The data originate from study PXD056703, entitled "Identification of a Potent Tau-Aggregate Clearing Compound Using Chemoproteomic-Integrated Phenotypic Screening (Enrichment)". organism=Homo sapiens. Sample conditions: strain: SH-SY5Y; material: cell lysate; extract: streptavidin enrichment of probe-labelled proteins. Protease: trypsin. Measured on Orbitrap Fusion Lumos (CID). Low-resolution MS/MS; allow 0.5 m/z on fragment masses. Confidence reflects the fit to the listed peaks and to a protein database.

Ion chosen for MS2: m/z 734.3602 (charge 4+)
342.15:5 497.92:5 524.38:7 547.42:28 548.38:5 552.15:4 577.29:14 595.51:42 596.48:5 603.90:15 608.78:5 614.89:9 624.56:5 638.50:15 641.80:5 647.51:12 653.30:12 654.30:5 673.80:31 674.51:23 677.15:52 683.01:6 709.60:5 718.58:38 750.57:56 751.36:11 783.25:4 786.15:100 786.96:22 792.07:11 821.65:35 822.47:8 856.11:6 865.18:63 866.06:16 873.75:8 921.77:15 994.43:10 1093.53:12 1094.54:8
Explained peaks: y8^2 595.51, y9^2 677.15, y11^2 786.15, y12^2 821.65, y13^2 865.18, y13^3 577.29, y14^3 614.89, b5 552.15, b6 653.30, b9 994.43, b9^2 497.92, b10^2 547.42, b11^2 603.90, b12^2 647.51, b13^2 683.01, b14^2 718.58, b15^2 792.07, b16^2 873.75, y13-H2O^2 856.11, b12-H2O^2 638.50, b13-H2O^2 673.80, b14-H2O^2 709.60, b7 or y10^2 750.57, y14^2 or b17^2 921.77, b6 M+1 654.30
Possible sequences:
1. HGEEVTPEDVLSAAM[+15.9949]YPDVFAHFK[+229.1629] (99%)
PTMs: oxidation on M15 and a TMT 6/10/11-plex tag on K24; Monoisotopic mass: 2933.4109 Da; Mass error: +0.3 ppm; Share of listed intensity explained: 81%; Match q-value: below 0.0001; Source protein: Pyruvate carboxylase, mitochondrial (PC, P11498); Position in protein: 998-1021; Protein's organism: Homo sapiens; Measured neutral mass: 2933.412 Da; Residues whose order the peaks leave open: H1-V5, P7-D9, P17-K24